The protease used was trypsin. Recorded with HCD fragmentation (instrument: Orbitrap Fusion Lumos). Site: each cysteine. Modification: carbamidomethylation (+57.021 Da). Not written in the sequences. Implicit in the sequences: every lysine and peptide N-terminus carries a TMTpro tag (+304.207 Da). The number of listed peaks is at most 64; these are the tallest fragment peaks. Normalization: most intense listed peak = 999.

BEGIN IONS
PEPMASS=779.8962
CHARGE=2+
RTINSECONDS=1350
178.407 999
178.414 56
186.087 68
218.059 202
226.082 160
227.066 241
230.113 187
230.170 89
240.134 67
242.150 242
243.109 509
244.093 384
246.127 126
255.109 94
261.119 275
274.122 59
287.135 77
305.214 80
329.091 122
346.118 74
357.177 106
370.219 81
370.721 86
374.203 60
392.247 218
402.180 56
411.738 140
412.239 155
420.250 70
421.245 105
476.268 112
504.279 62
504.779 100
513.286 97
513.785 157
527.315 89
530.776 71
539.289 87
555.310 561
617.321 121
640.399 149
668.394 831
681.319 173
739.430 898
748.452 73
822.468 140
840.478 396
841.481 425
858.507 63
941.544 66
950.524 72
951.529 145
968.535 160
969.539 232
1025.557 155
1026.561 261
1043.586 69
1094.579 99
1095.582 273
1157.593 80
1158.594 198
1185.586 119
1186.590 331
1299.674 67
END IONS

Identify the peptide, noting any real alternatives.
SYIATQGCLQN
Probability: 99%
Other possibilities: none

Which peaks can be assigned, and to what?
243.109  y2-H2O
244.093  y2-NH3
261.119  y2
287.135  int(TQG)
305.214  cleaved tag
346.118  int(QGC)
357.177  y3-NH3
374.203  y3
392.247  b1
402.180  int(CLQ)
527.315  a2
555.310  b2
640.399  a3
668.394  b3
739.430  b4
822.468  b5-H2O
840.478  b5
841.481  b5 M+1
950.524  b6-H2O
968.535  b6
1025.557  b7
1157.593  a8
1185.586  b8

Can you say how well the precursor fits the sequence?
Expected m/z 779.8964; deviation -0.2 ppm.

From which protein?
Tyrosine-protein phosphatase non-receptor type 11 (PTPN11, Q06124), residues 326 to 336.